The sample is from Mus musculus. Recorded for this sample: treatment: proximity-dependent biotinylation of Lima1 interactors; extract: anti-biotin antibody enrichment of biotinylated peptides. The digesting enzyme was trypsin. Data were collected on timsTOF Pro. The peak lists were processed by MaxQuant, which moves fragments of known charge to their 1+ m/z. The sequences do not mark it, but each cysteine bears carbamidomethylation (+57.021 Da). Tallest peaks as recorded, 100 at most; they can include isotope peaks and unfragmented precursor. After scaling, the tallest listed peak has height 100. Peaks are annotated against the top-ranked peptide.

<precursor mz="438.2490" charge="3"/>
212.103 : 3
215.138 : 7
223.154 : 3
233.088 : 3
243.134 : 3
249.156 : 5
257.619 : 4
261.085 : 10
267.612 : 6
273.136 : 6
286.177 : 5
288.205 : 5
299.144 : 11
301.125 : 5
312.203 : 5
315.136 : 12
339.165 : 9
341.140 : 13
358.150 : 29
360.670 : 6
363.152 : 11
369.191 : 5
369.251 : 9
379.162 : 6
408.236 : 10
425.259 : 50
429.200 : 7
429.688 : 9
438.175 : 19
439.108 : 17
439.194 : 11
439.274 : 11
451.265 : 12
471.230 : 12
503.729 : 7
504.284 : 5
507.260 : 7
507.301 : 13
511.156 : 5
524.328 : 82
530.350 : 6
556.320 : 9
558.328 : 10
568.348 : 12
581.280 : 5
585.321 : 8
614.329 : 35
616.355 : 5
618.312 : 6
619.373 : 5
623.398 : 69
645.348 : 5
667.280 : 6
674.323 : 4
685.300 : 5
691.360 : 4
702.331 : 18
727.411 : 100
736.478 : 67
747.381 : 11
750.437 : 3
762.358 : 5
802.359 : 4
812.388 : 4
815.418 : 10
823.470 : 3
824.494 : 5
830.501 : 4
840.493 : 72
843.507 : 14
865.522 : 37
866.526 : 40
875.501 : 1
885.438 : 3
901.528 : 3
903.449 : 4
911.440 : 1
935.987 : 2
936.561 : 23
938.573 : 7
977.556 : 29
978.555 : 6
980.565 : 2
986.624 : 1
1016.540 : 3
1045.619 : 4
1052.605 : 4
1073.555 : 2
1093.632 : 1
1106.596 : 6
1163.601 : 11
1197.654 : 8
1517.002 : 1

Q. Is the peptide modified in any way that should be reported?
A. No, none to report.

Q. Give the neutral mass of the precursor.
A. The m/z less the proton mass (1.00728), all multiplied by 3, is 1311.725 Da.

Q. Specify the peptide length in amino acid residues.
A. 11 amino acid residues.

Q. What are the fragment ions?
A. 261.085 -> b2-17; 288.205 -> y2; 312.203 -> y5(2+); 408.236 -> y3-17; 425.259 -> y3; 507.301 -> y4-17; 524.328 -> y4; 623.398 -> y5; 736.478 -> y6; 865.522 -> y7; 866.526 -> y7+i; 936.561 -> y8

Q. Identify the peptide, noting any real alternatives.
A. YNVAELVVHIR
Estimated confidence: very high

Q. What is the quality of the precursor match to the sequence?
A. Using the theoretical m/z of 438.2506, one obtains an error of -3.6 ppm.